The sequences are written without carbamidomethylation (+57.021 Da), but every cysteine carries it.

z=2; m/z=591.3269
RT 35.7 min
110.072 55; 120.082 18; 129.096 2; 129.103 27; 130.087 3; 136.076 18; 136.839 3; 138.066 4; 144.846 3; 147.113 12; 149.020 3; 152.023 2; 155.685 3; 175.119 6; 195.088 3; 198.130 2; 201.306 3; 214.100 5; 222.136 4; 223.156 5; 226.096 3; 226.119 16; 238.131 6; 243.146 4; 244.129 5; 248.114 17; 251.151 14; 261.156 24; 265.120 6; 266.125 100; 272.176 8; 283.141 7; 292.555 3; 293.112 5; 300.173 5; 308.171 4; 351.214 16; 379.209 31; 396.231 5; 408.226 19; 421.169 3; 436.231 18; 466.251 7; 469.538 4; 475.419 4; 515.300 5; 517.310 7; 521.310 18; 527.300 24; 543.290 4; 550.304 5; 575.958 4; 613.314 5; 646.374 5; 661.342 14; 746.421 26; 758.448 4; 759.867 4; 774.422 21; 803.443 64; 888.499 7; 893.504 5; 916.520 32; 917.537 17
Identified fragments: [(147.113, "y1 +K"), (261.156, "y2 +N"), (408.226, "y3 +F"), (521.310, "y4 +L"), (746.421, "y6 +PQ"), (803.443, "y7 +G"), (916.520, "y8 +L"), (527.300, "y9²⁺ +H"), (266.125, "b3 +AGH"), (379.209, "b4 +L"), (436.231, "b5 +G"), (661.342, "b7 +PQ"), (774.422, "b8 +L"), (129.103, "y1-H2O"), (130.087, "y1-NH3"), (243.146, "y2-H2O"), (244.129, "y2-NH3"), (248.114, "b3-H2O"), (238.131, "a3"), (351.214, "a4"), (195.088, "int. GH"), (223.156, "int. HL-CO"), (226.119, "int. PQ"), (251.151, "int. HL"), (283.141, "int. GPQ"), (308.171, "int. GHL"), (110.072, "immonium H"), (120.082, "immonium F")]
Possible identities:
- AGHLGPQLFNK, probability 99%
PTMs: none; Elemental formula: C54H84N16O14; Calculated mass: 1180.6353 Da; Explained intensity: 77%; Bonds covered: 8 of 10; From protein: Uroporphyrinogen decarboxylase (UROD, P06132); Organism: Homo sapiens; Neutral mass: 1180.639 Da

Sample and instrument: Sample organism: Homo sapiens. Fragmented using HCD.